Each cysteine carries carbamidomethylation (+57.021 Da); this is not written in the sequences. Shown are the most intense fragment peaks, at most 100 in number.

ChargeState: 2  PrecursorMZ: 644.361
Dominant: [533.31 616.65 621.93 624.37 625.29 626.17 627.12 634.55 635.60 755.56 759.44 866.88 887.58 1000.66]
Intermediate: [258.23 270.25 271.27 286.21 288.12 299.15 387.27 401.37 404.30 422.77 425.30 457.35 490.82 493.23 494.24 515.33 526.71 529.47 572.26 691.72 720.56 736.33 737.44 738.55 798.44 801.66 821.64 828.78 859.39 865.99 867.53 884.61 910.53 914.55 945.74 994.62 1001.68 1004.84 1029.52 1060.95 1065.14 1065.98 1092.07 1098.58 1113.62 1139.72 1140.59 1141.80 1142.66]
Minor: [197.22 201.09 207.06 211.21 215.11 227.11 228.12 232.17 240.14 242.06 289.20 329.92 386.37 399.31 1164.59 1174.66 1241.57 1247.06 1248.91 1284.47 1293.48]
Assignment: SSIIQILEQEK (prob. 0.99)
Mods: none
Monoisotopic mass: 1286.7082 Da
Intensity explained: 39%
Cleavages seen: 6 of 10
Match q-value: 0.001
Measured neutral mass: 1286.707 Da
Residues the ladder does not order: S1-I3, Q9-E10
Marked peaks:
- 404.30: y3
- 533.31: y4
- 759.44: y6
- 887.58: y7
- 1000.66: y8
- 288.12: b3
- 401.37: b4
- 529.47: b5
- 755.56: b7
- 884.61: b8
- 1141.80: b10
- 258.23: y2-H2O
- 386.37: y3-H2O
- 387.27: y3-NH3
- 515.33: y4-H2O
- 270.25: b3-H2O
- 624.37: b6-H2O
- 737.44: b7-H2O
- 867.53: b8-NH3
- 994.62: b9-H2O
- 1113.62: y9 or a10
- 635.60: prec-H2O^2
- 1001.68: y8 iso1
- 1142.66: b10 iso1

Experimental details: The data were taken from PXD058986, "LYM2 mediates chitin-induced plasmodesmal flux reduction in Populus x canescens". organism=Populus tremula x Populus alba. Experimental condition: strain: INRA 717-1B4; material: leaf; extract: chitin bead affinity pull-down, SDS-PAGE gel slice in-gel tryptic digest. Digestion was done with trypsin. Spectra were acquired on LTQ Orbitrap Velos. MS2 resolution: low (0.5 m/z tolerance).